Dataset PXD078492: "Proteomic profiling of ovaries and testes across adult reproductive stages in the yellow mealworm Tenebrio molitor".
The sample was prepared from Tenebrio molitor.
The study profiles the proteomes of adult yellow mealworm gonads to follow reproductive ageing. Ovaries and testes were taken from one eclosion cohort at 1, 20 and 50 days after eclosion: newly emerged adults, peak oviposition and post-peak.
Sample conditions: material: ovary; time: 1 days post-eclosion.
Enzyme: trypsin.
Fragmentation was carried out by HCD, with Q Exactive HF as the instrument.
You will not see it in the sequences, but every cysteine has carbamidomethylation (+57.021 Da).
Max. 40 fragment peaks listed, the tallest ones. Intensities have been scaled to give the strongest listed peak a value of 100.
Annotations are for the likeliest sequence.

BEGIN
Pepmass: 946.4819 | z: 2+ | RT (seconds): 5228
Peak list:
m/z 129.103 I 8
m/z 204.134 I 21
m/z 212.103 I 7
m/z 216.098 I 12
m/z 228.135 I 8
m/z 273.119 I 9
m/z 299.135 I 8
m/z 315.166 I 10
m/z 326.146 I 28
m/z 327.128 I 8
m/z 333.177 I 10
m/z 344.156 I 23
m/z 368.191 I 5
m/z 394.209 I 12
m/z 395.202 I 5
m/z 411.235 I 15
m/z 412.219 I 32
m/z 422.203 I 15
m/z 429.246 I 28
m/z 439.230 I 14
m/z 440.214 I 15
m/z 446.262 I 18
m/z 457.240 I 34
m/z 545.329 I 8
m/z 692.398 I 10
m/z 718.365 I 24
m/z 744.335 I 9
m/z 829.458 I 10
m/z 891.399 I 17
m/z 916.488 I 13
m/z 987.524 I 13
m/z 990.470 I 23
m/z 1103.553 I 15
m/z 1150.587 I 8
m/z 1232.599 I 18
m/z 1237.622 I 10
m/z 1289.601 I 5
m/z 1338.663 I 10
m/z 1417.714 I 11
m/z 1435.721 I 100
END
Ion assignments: 204.134 y2+ | 333.177 y3+ | 446.262 y4+ | 545.329 y5+ | 692.398 y6+ | 829.458 y7+ | 916.488 y8+ | 987.524 y9+ | 1150.587 y10+ | 1237.622 y11+ | 1338.663 y12+ | 1435.721 y13+ | 718.365 y13++ | 344.156 b4+ | 457.240 b5+ | 129.103 y1-H2O+ | 315.166 y3-H2O+ | 1417.714 y13-H2O+ | 212.103 b3-H2O+ | 326.146 b4-H2O+ | 327.128 b4-NH3+ | 439.230 b5-H2O+ | 440.214 b5-NH3+ | 429.246 a5+ | 216.098 TN internal | 228.135 NL internal | 273.119 GTN internal
Peptide: AGTNLPTSYASHFVLEGK (confident, 99%)
Share of listed intensity explained: 72%
Cleavages seen: 13 of 17
Precursor neutral mass: 1890.949 Da